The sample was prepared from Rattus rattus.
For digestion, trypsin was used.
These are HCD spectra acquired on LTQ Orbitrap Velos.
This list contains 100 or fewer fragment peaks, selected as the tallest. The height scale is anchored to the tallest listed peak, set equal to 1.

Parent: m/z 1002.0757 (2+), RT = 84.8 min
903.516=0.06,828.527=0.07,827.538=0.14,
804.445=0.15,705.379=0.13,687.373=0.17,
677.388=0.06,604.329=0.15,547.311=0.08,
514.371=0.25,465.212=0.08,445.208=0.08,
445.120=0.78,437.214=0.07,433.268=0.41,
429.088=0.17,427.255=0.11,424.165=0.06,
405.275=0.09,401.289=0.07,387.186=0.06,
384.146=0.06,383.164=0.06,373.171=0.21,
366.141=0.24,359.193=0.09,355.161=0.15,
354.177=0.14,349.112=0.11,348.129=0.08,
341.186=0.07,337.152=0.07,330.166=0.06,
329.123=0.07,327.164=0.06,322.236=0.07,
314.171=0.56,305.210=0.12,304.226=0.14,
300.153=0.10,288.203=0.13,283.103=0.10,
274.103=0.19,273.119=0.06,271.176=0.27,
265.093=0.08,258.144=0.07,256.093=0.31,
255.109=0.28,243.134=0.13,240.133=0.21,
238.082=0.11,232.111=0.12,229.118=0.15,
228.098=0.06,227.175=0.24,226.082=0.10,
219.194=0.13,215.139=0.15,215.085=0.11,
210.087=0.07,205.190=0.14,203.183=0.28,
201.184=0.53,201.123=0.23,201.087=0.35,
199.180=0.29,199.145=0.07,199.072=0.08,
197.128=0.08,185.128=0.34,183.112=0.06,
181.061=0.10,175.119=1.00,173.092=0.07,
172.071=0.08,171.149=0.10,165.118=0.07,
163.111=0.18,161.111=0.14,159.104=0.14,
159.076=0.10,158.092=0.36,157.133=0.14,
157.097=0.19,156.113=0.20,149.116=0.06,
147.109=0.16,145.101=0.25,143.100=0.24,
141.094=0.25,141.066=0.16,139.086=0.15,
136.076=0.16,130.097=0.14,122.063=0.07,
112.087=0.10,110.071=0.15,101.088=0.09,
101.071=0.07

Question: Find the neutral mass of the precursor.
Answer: The m/z less the proton mass (1.00728), all multiplied by 2, is 2002.137 Da.

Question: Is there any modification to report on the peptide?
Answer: Yes, modified as follows: an iTRAQ 8-plex tag on the N-terminus.

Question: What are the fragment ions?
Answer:
175.119	y1 +R
288.203	y2 +L
401.289	y3 +L
514.371	y4 +L
827.538	y7 +IAE
433.268	b1 +[+304.2054]-Q
547.311	b2 +N
604.329	b3 +G
705.379	b4 +T
804.445	b5 +V
903.516	b6 +V
158.092	y1-17
271.176	y2-17
687.373	b4-18
405.275	a1
677.388	a4
240.133	GTV-18 internal
255.109	NGT-18 internal
256.093	GTD-18 internal
258.144	GTV internal
273.119	NGT internal
274.103	GTD internal
300.153	DIA internal
314.171	IAE internal
330.166	TDI internal
373.171	VGTD internal
387.186	GTDI internal
427.255	IAEL internal
101.071	imm Q
112.087	imm R-17
305.210	intact tag

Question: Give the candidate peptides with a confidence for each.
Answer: [+304.2054]-QNGTVVGTDIAELLLR
Reliability: very high, 99%

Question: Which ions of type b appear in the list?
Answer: b1, b2, b3, b4, b5 and b6.

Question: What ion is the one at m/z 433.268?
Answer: The peak at m/z 433.268 is the ion b1, which here means the first residue (Q), charge 1+.

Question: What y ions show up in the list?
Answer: y1, y2, y3, y4 and y7.